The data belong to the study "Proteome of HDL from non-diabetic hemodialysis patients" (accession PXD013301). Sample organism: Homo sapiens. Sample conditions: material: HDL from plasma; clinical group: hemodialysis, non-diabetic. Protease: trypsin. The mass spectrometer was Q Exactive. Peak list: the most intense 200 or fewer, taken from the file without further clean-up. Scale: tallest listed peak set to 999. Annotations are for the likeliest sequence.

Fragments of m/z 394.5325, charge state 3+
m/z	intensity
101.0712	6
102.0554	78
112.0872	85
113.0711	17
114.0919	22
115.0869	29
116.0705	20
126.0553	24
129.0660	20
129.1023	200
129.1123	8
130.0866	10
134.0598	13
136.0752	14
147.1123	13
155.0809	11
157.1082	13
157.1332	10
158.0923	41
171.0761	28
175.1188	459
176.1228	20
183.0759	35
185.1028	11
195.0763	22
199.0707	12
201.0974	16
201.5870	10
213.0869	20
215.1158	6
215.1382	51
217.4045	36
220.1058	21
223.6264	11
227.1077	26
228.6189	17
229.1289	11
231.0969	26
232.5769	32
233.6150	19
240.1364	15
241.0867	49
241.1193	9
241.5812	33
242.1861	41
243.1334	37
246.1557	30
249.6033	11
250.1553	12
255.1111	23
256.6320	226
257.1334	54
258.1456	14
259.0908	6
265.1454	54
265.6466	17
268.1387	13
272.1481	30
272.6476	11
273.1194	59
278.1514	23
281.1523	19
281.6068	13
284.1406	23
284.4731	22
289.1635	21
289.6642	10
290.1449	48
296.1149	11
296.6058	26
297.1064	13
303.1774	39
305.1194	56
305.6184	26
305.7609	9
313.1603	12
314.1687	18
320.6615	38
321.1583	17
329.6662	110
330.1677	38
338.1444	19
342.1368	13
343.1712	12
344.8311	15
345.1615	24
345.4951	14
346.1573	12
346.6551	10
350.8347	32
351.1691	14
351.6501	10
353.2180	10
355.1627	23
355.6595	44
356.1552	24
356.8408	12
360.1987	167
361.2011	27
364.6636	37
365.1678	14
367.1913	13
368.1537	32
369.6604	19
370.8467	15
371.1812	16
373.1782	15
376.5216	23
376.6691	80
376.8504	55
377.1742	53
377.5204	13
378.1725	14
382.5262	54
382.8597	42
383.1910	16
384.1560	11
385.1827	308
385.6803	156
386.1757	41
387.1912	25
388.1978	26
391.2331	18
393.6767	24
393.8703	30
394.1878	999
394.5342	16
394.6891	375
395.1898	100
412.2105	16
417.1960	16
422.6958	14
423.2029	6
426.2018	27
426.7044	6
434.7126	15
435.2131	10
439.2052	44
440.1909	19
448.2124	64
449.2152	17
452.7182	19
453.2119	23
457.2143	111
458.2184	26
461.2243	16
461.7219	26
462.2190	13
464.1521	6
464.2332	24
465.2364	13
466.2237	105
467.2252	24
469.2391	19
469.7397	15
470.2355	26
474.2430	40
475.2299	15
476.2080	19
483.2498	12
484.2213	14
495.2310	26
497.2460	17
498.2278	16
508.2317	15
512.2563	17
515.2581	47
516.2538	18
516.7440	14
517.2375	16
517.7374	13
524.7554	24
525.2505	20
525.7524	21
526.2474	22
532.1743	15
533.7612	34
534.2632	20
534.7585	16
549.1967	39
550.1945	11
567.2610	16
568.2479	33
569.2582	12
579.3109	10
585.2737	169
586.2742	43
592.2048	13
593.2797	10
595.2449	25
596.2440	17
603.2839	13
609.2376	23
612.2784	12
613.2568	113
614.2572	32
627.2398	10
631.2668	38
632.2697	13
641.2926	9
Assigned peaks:
175.12 → y1
246.16 → y2
303.18 → y3
360.20 → y4
474.24 → y5
627.24 → y6
378.17 → y7^2
434.71 → y8^2
290.14 → y8^3
470.24 → y9^2
356.84 → y10^3
243.13 → b2
314.17 → b3
157.11 → y1-18
158.09 → y1-17
229.13 → y2-17
343.17 → y4-17
457.21 → y5-17
609.24 → y6-18
305.12 → y6-18^2
369.66 → y7-17^2
426.20 → y8-17^2
461.22 → y9-18^2
461.72 → y9-17^2
525.75 → y10-18^2
495.23 → b10-18^2
215.14 → a2
394.53 → precursor^3
377.17 → int(LKE[Cation:Al]-18)
395.19 → int(LKE[Cation:Al])
466.22 → int(ALKE[Cation:Al])
102.06 → imm(E)
112.09 → imm(R-17)
129.11 → imm(R)
176.12 → y1 M+1
305.62 → y6-18^2 M+1
361.20 → y4 M+1
426.70 → y8-17^2 M+1
435.21 → y8^2 M+1
458.22 → y5-17 M+1
462.22 → y9-17^2 M+1
467.23 → int(ALKE[Cation:Al]) M+1
Top hit: LEALKENGGAR and an aluminium ion in place of three protons (+23.958 Da), position not fixed by the fragments (90%)
Protein's organism: Homo sapiens